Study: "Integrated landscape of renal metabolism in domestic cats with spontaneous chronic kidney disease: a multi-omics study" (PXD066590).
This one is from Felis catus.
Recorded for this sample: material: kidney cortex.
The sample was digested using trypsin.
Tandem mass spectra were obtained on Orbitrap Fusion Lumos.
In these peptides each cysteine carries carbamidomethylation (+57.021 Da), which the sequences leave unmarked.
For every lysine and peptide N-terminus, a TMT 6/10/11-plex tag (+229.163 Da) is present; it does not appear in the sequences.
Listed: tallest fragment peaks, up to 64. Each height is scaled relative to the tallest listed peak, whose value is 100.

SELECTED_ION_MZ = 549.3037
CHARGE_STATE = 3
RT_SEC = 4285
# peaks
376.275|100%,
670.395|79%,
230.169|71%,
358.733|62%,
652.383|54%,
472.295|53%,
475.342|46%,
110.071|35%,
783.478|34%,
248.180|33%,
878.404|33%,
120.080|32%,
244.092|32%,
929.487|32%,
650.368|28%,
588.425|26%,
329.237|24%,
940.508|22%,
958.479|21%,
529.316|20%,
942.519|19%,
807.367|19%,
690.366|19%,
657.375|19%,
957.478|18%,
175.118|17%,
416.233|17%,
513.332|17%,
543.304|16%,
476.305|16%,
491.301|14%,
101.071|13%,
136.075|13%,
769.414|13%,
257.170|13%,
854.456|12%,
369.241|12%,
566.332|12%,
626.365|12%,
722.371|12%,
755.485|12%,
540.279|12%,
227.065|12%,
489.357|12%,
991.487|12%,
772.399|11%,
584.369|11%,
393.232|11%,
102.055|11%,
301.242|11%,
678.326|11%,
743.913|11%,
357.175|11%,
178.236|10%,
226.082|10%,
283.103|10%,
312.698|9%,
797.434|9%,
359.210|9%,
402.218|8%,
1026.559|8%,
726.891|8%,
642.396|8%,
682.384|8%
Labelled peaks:
  102.055 imm(E)
  110.071 imm(H)
  120.080 imm(F)
  230.169 tag ion
  257.170 y2++
  376.275 y1
  402.218 b2
  513.332 y2
  584.369 y3
  678.326 b4
  807.367 b5
  878.404 b6
  991.487 b7
Suggested sequence: GN(deam)FEEALAAHK (98%)
Molecular formula: C68[13C]8H118N16[15N]2O22 | Precursor mass error: +0.9 ppm | Matched intensity: 27% | Cleavages seen: 8 of 10 | Taxon: Felis catus | Precursor neutral mass: 1644.889 Da | Residues the ladder does not order: G1-N2, F3-E4